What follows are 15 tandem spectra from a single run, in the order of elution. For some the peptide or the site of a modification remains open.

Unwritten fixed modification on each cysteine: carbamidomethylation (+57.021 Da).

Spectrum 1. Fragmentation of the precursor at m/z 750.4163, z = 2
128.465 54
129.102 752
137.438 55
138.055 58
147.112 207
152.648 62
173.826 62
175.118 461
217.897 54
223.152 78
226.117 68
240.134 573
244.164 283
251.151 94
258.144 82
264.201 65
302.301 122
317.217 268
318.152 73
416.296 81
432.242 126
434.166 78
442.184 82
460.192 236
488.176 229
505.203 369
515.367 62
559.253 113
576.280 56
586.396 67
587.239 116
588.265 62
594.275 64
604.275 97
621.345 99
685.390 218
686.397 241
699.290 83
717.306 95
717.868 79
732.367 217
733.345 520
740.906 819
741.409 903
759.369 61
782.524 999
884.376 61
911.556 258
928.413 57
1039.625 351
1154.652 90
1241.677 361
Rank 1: EKSDQEPVAVLKR selected as M+1
Probability: 99%
Close rivals: none
Monoisotopic mass: 1497.8151 Da; Bonds covered: 10 of 12; Observed mass: 1498.818 Da (M+1 peak); Residues the ladder does not order: P7-V8, L11-K12
Fragment annotation: {"y1": 175.118, "b2-18": 240.134, "b2": 258.144, "y3": 416.296, "y4": 515.367, "y5": 586.396, "b5": 588.265, "y11(2+)": 621.345, "y12(2+)": 685.390, "b6-18": 699.290, "b6": 717.306, "parent-18(2+)": 740.906, "parent-17(2+)": 741.409, "y7": 782.524, "y8": 911.556, "y9": 1039.625, "y10": 1154.652, "y11": 1241.677}

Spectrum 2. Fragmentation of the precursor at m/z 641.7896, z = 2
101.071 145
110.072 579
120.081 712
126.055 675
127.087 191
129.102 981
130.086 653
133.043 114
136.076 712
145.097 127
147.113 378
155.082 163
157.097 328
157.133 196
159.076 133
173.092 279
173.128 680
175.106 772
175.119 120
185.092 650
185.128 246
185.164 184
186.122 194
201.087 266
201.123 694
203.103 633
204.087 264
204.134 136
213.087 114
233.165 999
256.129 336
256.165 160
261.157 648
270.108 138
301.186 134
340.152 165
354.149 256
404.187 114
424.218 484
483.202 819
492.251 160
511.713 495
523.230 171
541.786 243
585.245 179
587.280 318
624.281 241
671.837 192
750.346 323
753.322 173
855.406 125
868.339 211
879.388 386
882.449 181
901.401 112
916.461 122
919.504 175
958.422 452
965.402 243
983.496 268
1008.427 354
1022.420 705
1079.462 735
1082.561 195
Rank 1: IFGPDE[Methyl]SM[Oxidation]SNR
Probability: 60%
Close rivals: none
Observed mass: 1281.565 Da
Fragment annotation: {"Imm-F": 120.081, "y1": 175.119, "a2": 233.165, "b2": 261.157, "internal GPD": 270.108, "y8(2+)": 483.202, "y9(2+)": 511.713, "y4": 523.230, "y10(2+)": 585.245, "y6": 753.322, "y7": 868.339, "y8-64": 901.401, "y9-64": 958.422, "y8": 965.402, "y9": 1022.420}

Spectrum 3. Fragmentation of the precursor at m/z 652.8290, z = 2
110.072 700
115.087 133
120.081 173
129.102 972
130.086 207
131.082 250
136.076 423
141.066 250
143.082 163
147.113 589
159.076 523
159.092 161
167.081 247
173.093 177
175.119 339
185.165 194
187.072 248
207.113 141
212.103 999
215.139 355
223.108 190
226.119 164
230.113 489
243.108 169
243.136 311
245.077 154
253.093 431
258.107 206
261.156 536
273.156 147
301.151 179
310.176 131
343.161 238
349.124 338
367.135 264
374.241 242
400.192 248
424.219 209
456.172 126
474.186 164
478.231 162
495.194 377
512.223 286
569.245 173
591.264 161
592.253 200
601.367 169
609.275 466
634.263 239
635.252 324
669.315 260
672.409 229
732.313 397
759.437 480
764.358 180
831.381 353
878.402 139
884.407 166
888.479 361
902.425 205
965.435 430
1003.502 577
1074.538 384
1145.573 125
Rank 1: ASAADESANLINK selected as M+1
Probability: 99%
Close rivals: none
Monoisotopic mass: 1302.6416 Da; Bonds covered: 10 of 12; Observed mass: 1303.643 Da (M+1 peak); Residues the ladder does not order: A1-S2, N9-L10
Fragment annotation: {"y1-18": 129.102, "y1-17": 130.086, "a2": 131.082, "b2-18": 141.066, "y1": 147.113, "b2": 159.076, "b3-18": 212.103, "b3": 230.113, "internal AAD": 258.107, "y2": 261.156, "a4": 273.156, "b4": 301.151, "y3": 374.241, "y5": 601.367, "y6": 672.409, "y7": 759.437, "y8": 888.479, "y9": 1003.502, "y10": 1074.538, "y11": 1145.573}

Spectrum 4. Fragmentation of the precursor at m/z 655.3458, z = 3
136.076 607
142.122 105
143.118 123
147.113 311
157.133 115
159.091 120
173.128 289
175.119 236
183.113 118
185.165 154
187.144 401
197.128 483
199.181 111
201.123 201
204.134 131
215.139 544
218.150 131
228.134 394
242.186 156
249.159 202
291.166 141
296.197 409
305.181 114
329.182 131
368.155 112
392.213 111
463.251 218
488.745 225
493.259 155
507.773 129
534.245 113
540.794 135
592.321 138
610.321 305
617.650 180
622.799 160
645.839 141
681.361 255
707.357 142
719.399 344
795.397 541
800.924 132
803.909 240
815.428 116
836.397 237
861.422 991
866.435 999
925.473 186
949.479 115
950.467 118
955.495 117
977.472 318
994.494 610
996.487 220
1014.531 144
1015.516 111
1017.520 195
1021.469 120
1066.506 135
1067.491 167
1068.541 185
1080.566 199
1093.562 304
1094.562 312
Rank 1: LKDGDRVVMIEDVTTSGK selected as M+1
Probability: 99%
Close rivals: none
Monoisotopic mass: 1962.0092 Da; Bonds covered: 12 of 17; Observed mass: 1963.016 Da (M+1 peak); Residues the ladder does not order: G4-M9
Fragment annotation: {"y1": 147.113, "y2": 204.134, "b2": 242.186, "y3": 291.166, "y4": 392.213, "y5": 493.259, "b9(2+)": 507.773, "y6": 592.321, "y7": 707.357, "y15-17(2+)": 795.397, "y15(2+)": 803.909, "y8": 836.397, "y16(2+)": 861.422, "y17(2+)": 925.473, "y9": 949.479, "b9": 1014.531}

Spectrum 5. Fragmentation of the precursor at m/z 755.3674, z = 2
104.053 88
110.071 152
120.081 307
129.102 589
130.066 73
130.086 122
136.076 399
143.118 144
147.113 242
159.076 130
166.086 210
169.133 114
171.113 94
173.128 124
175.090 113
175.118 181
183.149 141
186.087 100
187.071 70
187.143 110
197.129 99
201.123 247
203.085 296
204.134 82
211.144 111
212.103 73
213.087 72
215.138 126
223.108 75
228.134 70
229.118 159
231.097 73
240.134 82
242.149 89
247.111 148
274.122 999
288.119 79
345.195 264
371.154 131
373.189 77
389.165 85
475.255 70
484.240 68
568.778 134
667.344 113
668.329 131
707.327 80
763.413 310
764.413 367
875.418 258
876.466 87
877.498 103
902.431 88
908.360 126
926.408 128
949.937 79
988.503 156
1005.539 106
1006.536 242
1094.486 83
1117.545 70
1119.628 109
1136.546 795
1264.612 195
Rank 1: MAAVPIEEASFTDK selected as M+1
Probability: 80%
Close rivals: none
Observed mass: 1508.720 Da (M+1 peak)
Fragment annotation: {"Imm-M": 104.053, "Imm-F": 120.081, "y1-18": 129.102, "y1-17": 130.086, "y1": 147.113, "a2": 175.090, "b2": 203.085, "internal AAV": 242.149, "b3": 274.122, "internal EAS": 288.119, "a4": 345.195, "b4": 373.189, "y10(2+)": 568.778, "y6": 668.329, "y8": 926.408, "y10": 1136.546}

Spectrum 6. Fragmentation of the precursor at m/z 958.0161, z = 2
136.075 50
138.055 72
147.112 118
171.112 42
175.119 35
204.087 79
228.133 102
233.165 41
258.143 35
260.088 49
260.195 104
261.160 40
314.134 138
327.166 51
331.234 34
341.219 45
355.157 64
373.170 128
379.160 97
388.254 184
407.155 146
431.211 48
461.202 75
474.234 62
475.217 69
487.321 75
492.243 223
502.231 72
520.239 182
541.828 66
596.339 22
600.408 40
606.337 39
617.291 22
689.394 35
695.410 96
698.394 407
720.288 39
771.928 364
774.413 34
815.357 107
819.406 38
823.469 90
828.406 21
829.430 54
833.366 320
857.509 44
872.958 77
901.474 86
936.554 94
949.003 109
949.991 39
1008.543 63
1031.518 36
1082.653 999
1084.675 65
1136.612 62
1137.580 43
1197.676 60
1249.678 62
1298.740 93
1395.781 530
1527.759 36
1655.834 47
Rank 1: unassigned
Observed mass: 1914.018 Da

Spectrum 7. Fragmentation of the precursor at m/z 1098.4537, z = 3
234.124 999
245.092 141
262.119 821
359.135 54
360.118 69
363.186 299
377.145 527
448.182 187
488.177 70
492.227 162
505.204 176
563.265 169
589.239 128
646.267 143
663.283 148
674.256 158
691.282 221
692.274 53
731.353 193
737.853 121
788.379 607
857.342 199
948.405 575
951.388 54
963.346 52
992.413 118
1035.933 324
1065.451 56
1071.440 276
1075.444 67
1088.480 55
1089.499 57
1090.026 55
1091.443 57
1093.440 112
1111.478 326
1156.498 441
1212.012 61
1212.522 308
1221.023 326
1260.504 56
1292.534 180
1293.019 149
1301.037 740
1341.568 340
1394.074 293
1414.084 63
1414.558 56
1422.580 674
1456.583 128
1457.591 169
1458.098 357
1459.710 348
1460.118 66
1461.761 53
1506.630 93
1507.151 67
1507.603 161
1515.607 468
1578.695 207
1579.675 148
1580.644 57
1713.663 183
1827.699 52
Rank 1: NFDAGWCEIGASRNPCDETYCGPAAESEK selected as M+2
Probability: 99%
Close rivals: none
Monoisotopic mass: 3290.3339 Da; Bonds covered: 23 of 28; Species: Homo sapiens; Observed mass: 3292.339 Da (M+2 peak); Residues the ladder does not order: N1-F2, P15-C16, P23-A24, S27-K29
Fragment annotation: {"a2": 234.124, "b2-17": 245.092, "b2": 262.119, "b3-18": 359.135, "b3-17": 360.118, "y3": 363.186, "b3": 377.145, "b4": 448.182, "b5-17": 488.177, "y4": 492.227, "b5": 505.204, "y5": 563.265, "internal WCEI": 589.239, "a6": 663.283, "b6-17": 674.256, "b6": 691.282, "y7": 731.353, "y8": 788.379, "y15(2+)": 857.342, "y9": 948.405, "b8-17": 963.346, "y17(2+)": 992.413, "y18(2+)": 1035.933, "a9": 1065.451, "y19(2+)": 1071.440, "b9-18": 1075.444, "y20-17(2+)": 1091.443, "b9": 1093.440, "y10": 1111.478, "y21(2+)": 1156.498, "y22-18(2+)": 1212.012, "y11": 1212.522, "y22(2+)": 1221.023, "y23-17(2+)": 1292.534, "y23(2+)": 1301.037, "y12": 1341.568, "y24(2+)": 1394.074, "y25-17(2+)": 1414.084, "y25(2+)": 1422.580, "y13": 1456.583, "y13 13C": 1457.591, "y26(2+)": 1458.098, "y27-18(2+)": 1506.630, "y27(2+)": 1515.607, "b14": 1578.695, "y28-17(2+)": 1580.644, "y15": 1713.663, "y16": 1827.699}

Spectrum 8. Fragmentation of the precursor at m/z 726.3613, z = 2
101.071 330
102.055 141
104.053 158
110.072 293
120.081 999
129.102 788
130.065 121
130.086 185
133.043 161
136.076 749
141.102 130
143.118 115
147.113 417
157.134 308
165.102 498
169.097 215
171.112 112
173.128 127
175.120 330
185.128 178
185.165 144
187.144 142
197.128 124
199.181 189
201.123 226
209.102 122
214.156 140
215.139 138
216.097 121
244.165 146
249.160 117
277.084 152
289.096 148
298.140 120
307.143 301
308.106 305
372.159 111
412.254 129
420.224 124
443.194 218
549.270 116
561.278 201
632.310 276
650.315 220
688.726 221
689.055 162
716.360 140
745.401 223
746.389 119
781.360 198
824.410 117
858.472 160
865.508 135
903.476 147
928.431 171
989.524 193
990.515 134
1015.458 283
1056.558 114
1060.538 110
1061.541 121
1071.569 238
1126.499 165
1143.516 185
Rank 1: EM[Oxidation]IAMLLAGGQGSR selected as M+2
Probability: 90%
Close rivals: none
Monoisotopic mass: 1448.7116 Da; Bonds covered: 8 of 13; Observed mass: 1450.708 Da (M+2 peak); Residues the ladder does not order: E1-M2, G9-S13
Fragment annotation: {"Imm-Q": 101.071, "a1": 102.055, "Imm-M": 104.053, "y1": 175.120, "b2": 277.084, "b3-18": 372.159, "b4-18": 443.194, "y6": 561.278, "y7": 632.310, "parent-18(2+)": 716.360, "y8": 745.401, "y9": 858.472, "y10": 989.524, "y11": 1060.538, "y11 13C": 1061.541}

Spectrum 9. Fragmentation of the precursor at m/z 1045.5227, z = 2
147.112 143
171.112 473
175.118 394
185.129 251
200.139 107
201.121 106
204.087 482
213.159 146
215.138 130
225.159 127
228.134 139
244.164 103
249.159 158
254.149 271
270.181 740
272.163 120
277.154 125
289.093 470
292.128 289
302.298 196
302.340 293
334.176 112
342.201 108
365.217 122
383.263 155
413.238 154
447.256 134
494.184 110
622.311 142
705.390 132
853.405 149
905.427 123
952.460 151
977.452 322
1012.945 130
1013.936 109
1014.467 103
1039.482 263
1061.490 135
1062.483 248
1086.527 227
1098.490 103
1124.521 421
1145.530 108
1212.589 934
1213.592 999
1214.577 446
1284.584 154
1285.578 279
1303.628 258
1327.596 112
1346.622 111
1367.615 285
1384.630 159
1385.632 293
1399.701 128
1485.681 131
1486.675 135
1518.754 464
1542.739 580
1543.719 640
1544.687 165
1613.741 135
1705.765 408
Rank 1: VAVLYGTGDPYSSGVGEAFAK selected as M+2
Probability: 99%
Close rivals: none
Monoisotopic mass: 2087.0211 Da; Bonds covered: 10 of 20; Observed mass: 2089.031 Da (M+2 peak); Residues the ladder does not order: V1-A2, Y5-G6, G8-D9, P10-Y11, S12-V15, G16-A18, F19-A20
Fragment annotation: {"y1": 147.112, "b2": 171.112, "y2-18": 200.139, "y2-17": 201.121, "b3": 270.181, "internal LYG": 334.176, "y3": 365.217, "b4": 383.263, "internal AVLY": 447.256, "y6": 622.311, "y10": 952.460, "y12": 1212.589, "y12 13C": 1213.592, "y14-17": 1367.615, "y14": 1384.630, "y14 13C": 1385.632, "y15": 1485.681, "y15 13C": 1486.675, "y17": 1705.765}

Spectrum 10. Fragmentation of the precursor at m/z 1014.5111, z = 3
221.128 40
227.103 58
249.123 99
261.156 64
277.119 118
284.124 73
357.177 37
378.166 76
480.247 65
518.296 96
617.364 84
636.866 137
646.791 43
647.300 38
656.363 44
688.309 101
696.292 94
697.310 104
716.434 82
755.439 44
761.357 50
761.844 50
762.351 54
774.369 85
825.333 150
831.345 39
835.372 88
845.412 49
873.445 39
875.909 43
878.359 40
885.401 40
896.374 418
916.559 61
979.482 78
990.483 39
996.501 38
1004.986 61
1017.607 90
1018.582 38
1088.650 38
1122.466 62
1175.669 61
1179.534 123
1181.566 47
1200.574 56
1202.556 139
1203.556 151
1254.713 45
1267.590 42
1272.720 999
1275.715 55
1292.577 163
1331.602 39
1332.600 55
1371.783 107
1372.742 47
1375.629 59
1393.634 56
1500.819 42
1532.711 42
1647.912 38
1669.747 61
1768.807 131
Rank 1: SHQDEVEAPEGITFEVPSATSIVVSGINK selected as M+1
Probability: 99%
Close rivals: none
Monoisotopic mass: 3039.5037 Da; Bonds covered: 17 of 28; Observed mass: 3040.511 Da (M+1 peak); Residues the ladder does not order: S1-V6, P9-E10, G11-I12, S21-I22, S25-I27, N28-K29
Fragment annotation: {"internal TF-28": 221.128, "internal PE": 227.103, "internal TF": 249.123, "y2": 261.156, "internal FE": 277.119, "internal PEG": 284.124, "internal PSAT": 357.177, "internal TFE": 378.166, "y5": 518.296, "y6": 617.364, "y13(2+)": 636.866, "b12(2+)": 646.791, "b13-18(2+)": 688.309, "b6": 696.292, "b13(2+)": 697.310, "y7": 716.434, "b14-18(2+)": 761.844, "b14-17(2+)": 762.351, "b7": 825.333, "b15(2+)": 835.372, "b16-18(2+)": 875.909, "b8-18": 878.359, "b8": 896.374, "y9": 916.559, "y10": 1017.607, "y11": 1088.650, "b10": 1122.466, "y12": 1175.669, "b23-18(2+)": 1203.556, "y13-18": 1254.713, "y13": 1272.720, "b12": 1292.577, "y14": 1371.783, "b13-18": 1375.629, "b13": 1393.634, "y15": 1500.819, "y16": 1647.912, "b15": 1669.747, "b16": 1768.807}

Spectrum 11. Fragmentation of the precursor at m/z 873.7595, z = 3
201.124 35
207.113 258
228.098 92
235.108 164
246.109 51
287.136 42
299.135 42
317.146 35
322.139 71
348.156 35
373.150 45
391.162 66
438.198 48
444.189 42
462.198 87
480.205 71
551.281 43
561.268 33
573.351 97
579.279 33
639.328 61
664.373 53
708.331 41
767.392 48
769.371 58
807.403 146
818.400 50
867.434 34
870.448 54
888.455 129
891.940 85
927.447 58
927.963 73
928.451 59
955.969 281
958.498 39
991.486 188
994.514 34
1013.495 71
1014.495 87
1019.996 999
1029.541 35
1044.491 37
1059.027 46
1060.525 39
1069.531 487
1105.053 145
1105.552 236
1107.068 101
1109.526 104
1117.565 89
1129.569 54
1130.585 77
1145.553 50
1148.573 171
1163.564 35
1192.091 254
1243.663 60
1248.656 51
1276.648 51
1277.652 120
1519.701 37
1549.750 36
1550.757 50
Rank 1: AYSSAVGAGAFVSEIFGDEADELRR selected as M+2
Probability: 99%
Close rivals: none
Monoisotopic mass: 2616.2456 Da; Bonds covered: 12 of 24; Observed mass: 2618.257 Da (M+2 peak); Residues the ladder does not order: A1-Y2, V12-D18, E19-D21, E22-R25
Fragment annotation: {"a2": 207.113, "internal SSA-18": 228.098, "b2": 235.108, "internal SSA": 246.109, "b3": 322.139, "b4-18": 391.162, "b5-18": 462.198, "b5": 480.205, "a6": 551.281, "b6-18": 561.268, "y4": 573.351, "b6": 579.279, "y14(2+)": 818.400, "y7-18": 870.448, "y7": 888.455, "y15(2+)": 891.940, "y16(2+)": 927.447, "y17(2+)": 955.969, "y18(2+)": 991.486, "y19(2+)": 1019.996, "y20-18(2+)": 1060.525, "y20(2+)": 1069.531, "y21(2+)": 1105.053, "y21(2+) 13C": 1105.552, "y22(2+)": 1148.573, "y23(2+)": 1192.091, "y13-17": 1519.701}

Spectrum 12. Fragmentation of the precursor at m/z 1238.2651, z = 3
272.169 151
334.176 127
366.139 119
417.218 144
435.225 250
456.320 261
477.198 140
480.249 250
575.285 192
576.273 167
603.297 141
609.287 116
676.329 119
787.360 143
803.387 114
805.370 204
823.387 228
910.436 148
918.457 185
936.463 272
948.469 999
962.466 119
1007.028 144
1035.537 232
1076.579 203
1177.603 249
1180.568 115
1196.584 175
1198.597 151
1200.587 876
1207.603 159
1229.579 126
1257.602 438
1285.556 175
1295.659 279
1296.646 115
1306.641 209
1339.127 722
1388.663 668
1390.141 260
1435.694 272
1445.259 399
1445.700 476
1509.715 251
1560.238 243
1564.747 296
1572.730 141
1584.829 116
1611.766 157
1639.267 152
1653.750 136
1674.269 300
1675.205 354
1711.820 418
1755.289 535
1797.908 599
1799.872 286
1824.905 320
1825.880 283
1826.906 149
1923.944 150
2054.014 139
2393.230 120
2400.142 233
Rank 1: YGITGTTEIVYNPSYEVLFEEETKPELEGFEK selected as M+1
Probability: 99%
Close rivals: none
Monoisotopic mass: 3710.7767 Da; Bonds covered: 20 of 31; Observed mass: 3711.773 Da (M+1 peak); Residues the ladder does not order: Y1-I3, G5-T6, P13-E16, P25-L27, G29-K32
Fragment annotation: {"b3": 334.176, "b4-18": 417.218, "b4": 435.225, "internal PSYE": 477.198, "y4": 480.249, "b6-18": 575.285, "y5": 609.287, "b7-18": 676.329, "b8-18": 805.370, "b8": 823.387, "b9-18": 918.457, "b9": 936.463, "y8": 948.469, "y16(2+)": 962.466, "b10": 1035.537, "y9": 1076.579, "y10": 1177.603, "b11-18": 1180.568, "b11": 1198.597, "y20(2+)": 1200.587, "y21(2+)": 1257.602, "y11": 1306.641, "y22(2+)": 1339.127, "y23(2+)": 1388.663, "y12": 1435.694, "y25(2+)": 1509.715, "y26(2+)": 1560.238, "y13": 1564.747, "y28(2+)": 1639.267, "y14": 1711.820, "y15": 1824.905, "y16": 1923.944, "y20": 2400.142}

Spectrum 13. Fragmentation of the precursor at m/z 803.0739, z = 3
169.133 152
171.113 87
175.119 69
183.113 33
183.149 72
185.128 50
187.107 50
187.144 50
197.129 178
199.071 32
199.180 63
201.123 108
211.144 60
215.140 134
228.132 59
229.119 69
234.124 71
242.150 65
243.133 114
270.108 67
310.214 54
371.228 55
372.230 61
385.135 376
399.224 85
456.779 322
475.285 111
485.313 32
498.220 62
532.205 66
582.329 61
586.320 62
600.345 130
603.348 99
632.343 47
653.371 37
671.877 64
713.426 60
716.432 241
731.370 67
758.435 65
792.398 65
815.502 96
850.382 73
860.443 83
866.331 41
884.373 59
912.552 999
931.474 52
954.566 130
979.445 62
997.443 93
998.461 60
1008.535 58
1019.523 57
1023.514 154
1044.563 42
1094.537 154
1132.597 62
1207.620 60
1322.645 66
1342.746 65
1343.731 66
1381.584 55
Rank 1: ELLSEYDFPGDDIPVIQGSALK selected as M+1
Probability: 90%
Close rivals: none
Monoisotopic mass: 2405.2002 Da; Bonds covered: 9 of 21; Observed mass: 2406.200 Da (M+1 peak); Residues the ladder does not order: E1-L2, L3-D7, P9-D12, G18-K22
Fragment annotation: {"internal PV-28": 169.133, "internal IP-28": 183.149, "internal AL": 185.128, "internal PV": 197.129, "y4-17(2+)": 201.123, "internal IP": 211.144, "a2": 215.140, "internal DI": 229.119, "internal IQ": 242.150, "b2": 243.133, "internal PGD": 270.108, "internal IPV": 310.214, "internal PGDD": 385.135, "y9(2+)": 456.779, "y5": 475.285, "internal PGDDI": 498.220, "internal PVIQGS": 582.329, "y6-17": 586.320, "y6": 603.348, "y7": 716.432, "y8": 815.502, "b7": 850.382, "y9": 912.552, "b8-18": 979.445, "b8": 997.443, "b12": 1381.584}

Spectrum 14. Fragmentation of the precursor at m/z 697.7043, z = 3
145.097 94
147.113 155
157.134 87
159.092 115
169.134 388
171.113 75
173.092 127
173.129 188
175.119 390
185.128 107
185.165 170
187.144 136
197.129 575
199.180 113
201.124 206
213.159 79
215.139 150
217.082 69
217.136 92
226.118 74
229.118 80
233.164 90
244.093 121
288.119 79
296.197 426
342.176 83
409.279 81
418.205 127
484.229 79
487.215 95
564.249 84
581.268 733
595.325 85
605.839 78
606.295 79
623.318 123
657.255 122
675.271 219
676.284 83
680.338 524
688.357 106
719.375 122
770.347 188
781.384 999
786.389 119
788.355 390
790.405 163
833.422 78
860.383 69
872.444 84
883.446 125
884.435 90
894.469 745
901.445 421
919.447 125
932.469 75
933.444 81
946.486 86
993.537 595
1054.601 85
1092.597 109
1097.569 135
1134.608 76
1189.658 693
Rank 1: TADQAGMIIPVVITVYQDR selected as M+1
Probability: 99%
Close rivals: none
Monoisotopic mass: 2089.0878 Da; Bonds covered: 14 of 18; Observed mass: 2090.091 Da (M+1 peak); Residues the ladder does not order: T1-A2, Q4-A5, G6-M7, Q17-D18
Fragment annotation: {"a2": 145.097, "internal PV-28": 169.134, "b2": 173.092, "internal TV-28": 173.129, "y1": 175.119, "internal VI-28": 185.165, "internal IT-28": 187.144, "internal PV": 197.129, "internal TV": 201.124, "internal VI": 213.159, "internal IT": 215.139, "internal DQ": 244.093, "b3": 288.119, "internal PVV": 296.197, "internal IPVV": 409.279, "y3": 418.205, "b5": 487.215, "y4": 581.268, "b7": 675.271, "y5": 680.338, "b8-18": 770.347, "y6": 781.384, "b8": 788.355, "y7": 894.469, "b9": 901.445, "y8": 993.537, "y9": 1092.597, "b11": 1097.569, "y10": 1189.658}

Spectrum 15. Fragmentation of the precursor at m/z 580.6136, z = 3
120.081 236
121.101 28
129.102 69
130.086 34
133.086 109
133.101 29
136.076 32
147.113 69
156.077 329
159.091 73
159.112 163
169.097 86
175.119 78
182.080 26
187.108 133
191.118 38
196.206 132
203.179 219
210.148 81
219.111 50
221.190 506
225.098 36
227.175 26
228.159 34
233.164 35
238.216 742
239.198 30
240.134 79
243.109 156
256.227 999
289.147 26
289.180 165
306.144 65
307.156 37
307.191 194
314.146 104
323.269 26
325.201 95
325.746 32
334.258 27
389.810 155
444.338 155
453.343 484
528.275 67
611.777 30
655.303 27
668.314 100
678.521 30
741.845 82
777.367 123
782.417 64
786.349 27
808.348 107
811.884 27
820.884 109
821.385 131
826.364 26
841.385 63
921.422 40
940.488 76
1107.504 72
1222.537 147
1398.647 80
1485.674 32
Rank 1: VSAFIDWIEETIASH with a sodium ion in place of a proton (+21.982 Da) (unlocalised)
Probability: 90%
Close rivals: none
Observed mass: 1738.819 Da
Fragment annotation: {"Imm-F": 120.081, "y1": 156.077, "Imm-W": 159.091, "a2": 159.112, "b2-18": 169.097, "b2": 187.108, "y2-18": 225.098, "b3-18": 240.134, "y2": 243.109, "internal SAF": 306.144, "y3": 314.146, "y5": 528.275, "y10(2+)": 611.777, "y11(2+)": 668.314, "y12(2+)": 741.845, "y13(2+)": 777.367, "y7": 808.348, "y14-18(2+)": 811.884, "y14(2+)": 820.884, "y14(2+) 13C": 821.385, "y8": 921.422, "y9": 1107.504, "y10": 1222.537}

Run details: The digest was prepared with trypsin.